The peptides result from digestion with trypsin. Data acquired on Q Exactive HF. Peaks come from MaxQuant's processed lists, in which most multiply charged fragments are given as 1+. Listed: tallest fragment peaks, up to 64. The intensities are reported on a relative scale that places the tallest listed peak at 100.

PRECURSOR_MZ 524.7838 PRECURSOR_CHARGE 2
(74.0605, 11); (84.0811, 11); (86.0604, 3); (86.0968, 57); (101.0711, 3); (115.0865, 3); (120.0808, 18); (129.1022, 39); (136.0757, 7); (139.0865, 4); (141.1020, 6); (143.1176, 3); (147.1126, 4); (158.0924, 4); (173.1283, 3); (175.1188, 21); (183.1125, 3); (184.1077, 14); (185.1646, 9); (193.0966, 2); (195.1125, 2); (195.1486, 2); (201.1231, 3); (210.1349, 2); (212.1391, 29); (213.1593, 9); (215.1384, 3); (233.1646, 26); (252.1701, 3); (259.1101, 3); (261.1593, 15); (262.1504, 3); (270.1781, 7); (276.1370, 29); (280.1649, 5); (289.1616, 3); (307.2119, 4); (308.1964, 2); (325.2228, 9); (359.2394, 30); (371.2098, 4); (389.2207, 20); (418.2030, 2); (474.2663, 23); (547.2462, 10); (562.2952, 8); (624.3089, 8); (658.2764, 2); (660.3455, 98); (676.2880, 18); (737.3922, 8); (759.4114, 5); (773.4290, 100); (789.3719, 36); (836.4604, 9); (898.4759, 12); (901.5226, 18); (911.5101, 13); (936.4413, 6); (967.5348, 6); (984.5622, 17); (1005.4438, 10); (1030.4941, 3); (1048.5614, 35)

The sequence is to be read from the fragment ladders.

The neutral mass of the precursor (m/z 524.7838, 2+) is 1047.553 Da.

Stepping through the y ions from the C-terminus, beginning from water plus a proton (19.018):
y1 175.1188: +156.1010 = R
y3 359.2394: +184.1206 = tentatively A + L/I, order unknown
y4 474.2663: +115.0269 = D
y5 660.3455: +186.0792 = W
y6 773.4290: +113.0835 = L/I
y7 901.5226: +128.0936 = K
Mass difference, last y ion to MH+: 147.04 = M(+15.99)

Here is the b series, read from the N-terminus and starting from a proton (1.007):
b2 276.1370: +275.1297 = tentatively F + Q, or K + M(+15.99), order unknown
b3 389.2207: +113.0837 = L/I

Reading, N- to C-terminus: M[Oxidation]KLWD[184.1206 Da]R (unresolved stretches are given as masses). Read L as L or I.

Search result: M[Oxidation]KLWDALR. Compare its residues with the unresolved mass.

- AL: calculated 184.121, observed 184.1206
Its calculated mass is 1047.554 Da, and the precursor gives 1047.553.

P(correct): 99%
Peaks accounted for:
mz,ion
84.08,imm(K-NH3)
86.10,imm(L/I)
158.09,y1-NH3
175.12,y1
212.14,b2-CH4SO
259.11,b2-NH3
276.14,b2
325.22,b3-CH4SO
359.24,y3
371.21,b3-H2O
389.22,b3
474.27,y4
660.35,y5
773.43,y6
901.52,y7
1048.56,prec